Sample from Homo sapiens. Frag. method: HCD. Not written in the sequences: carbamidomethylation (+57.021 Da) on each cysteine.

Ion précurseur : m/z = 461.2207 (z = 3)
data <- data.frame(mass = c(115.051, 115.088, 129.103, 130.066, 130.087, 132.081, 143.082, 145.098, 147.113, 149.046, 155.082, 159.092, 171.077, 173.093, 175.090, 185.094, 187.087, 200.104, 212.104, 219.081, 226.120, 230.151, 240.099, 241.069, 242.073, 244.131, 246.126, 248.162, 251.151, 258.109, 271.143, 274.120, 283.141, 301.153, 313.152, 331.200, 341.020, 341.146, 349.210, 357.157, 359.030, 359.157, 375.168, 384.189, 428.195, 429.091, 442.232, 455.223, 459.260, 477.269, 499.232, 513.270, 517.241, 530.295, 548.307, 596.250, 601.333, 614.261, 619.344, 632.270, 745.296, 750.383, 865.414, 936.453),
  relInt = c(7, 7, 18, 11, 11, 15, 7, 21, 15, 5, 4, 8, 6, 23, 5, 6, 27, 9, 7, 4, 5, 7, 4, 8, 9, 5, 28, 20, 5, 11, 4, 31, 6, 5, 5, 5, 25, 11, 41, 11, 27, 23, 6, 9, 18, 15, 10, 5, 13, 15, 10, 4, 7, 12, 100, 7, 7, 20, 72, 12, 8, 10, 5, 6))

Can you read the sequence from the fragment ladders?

Precursor record: m/z 461.2207 | charge 3+ | neutral mass 1380.640 Da.

y ladder, read from the C-terminal end, beginning with water plus a proton (19.018):
y1 147.113: +128.095 = K
y2 248.162: +101.049 = T
y3 349.210: +101.048 = T
y4 477.269: +128.059 = Q
y5 548.307: +71.038 = A
y6 619.344: +71.037 = A
y7 750.383: +131.039 = M
y8 865.414: +115.031 = D
y9 936.453: +71.039 = A
From the last y ion to the intact peptide (MH+): 445.19 = a stretch that the mass alone does not identify

b ladder as read from the N-terminus, with a proton (1.007) as the base:
b2 274.120: +273.113 = a gap (could be C(+57.02) + L/I, or S + W, in either order)
b3 375.168: +101.048 = T
b5 517.241: +142.073 = tentatively A + A
b6 632.270: +115.029 = D

Joining the ladders at b 375.168 and y 936.453: 71.03 = A

Partial sequence: [gap 273.113]TAADMAAQTTK.

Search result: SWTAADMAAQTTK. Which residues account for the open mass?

The gap of 273.113 is SW, calculated 273.111.
The peptide's calculated mass is 1380.634 Da.

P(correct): 99%
Fragment matches:
147.113: y1
248.162: y2
349.210: y3
477.269: y4
548.307: y5
619.344: y6
750.383: y7
865.414: y8
936.453: y9
274.120: b2
375.168: b3
517.241: b5
632.270: b6
129.103: y1-H2O
130.087: y1-NH3
230.151: y2-H2O
331.200: y3-H2O
459.260: y4-H2O
530.295: y5-H2O
601.333: y6-H2O
357.157: b3-H2O
428.195: b4-H2O
499.232: b5-H2O
614.261: b6-H2O
745.296: b7-H2O
246.126: a2
115.088: internal AA-CO
143.082: internal AA
145.098: internal TA-CO
155.082: internal TA-H2O
173.093: internal TA
200.104: internal AQ
226.120: internal TAA-H2O
244.131: internal TAA
258.109: internal AAD
271.143: internal AAQ
283.141: internal AQT-H2O
301.153: internal AQT
359.157: internal TAAD
159.092: W immonium